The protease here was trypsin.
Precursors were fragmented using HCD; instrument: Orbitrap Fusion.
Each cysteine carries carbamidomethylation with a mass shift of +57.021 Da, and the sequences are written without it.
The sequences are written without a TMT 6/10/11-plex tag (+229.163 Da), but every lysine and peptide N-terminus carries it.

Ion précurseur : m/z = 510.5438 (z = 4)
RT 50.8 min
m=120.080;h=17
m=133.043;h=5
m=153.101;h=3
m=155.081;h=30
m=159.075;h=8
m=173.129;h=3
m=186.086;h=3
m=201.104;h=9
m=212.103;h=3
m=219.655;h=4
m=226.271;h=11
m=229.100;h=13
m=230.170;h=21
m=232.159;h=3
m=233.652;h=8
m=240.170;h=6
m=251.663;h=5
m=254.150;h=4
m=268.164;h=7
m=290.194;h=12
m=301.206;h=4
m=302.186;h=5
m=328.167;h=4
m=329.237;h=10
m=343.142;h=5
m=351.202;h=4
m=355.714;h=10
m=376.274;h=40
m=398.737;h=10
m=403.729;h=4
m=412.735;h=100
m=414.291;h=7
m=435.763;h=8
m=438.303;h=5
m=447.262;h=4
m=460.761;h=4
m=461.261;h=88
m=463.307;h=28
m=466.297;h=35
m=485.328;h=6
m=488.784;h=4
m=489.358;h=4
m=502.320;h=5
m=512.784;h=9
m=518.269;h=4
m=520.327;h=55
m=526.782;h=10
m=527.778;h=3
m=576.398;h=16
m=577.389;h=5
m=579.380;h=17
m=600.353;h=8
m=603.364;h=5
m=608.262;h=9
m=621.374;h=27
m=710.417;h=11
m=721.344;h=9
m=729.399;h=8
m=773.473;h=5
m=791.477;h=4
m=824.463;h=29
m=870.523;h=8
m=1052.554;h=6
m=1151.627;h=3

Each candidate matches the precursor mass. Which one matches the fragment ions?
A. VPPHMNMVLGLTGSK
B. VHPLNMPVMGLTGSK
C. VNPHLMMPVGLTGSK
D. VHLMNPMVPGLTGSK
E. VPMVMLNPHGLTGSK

Choice D (VHLMNPMVPGLTGSK). b and y ion matches: 8 for A, 10 for B, 10 for C, 19 for D and 7 for E.

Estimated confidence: very strong
Assignments:
- internal-PG, 155.081
- internal-TG, 159.075
- internal-PM-28, 201.104
- internal-NP, 212.103
- internal-PM, 229.100
- intact tag, 230.170
- y2^2, 232.159
- b2^2, 233.652
- y3-18^2, 251.663
- internal-VPG, 254.150
- internal-PGL, 268.164
- b3^2, 290.194
- y4-18^2, 302.186
- internal-PMV, 328.167
- b1, 329.237
- internal-MNP, 343.142
- b4^2, 355.714
- y1, 376.274
- b5-18^2, 403.729
- b5^2, 412.735
- y7-18^2, 435.763
- a2, 438.303
- b6^2, 461.261
- y2, 463.307
- b2, 466.297
- y3-18, 502.320
- b7-17^2, 518.269
- y3, 520.327
- b7^2, 526.782
- b3, 579.380
- y4-18, 603.364
- y4, 621.374
- b4, 710.417
- y6-18, 773.473
- y6, 791.477
- b5, 824.463
- y7-18, 870.523
- b7, 1052.554
- b8, 1151.627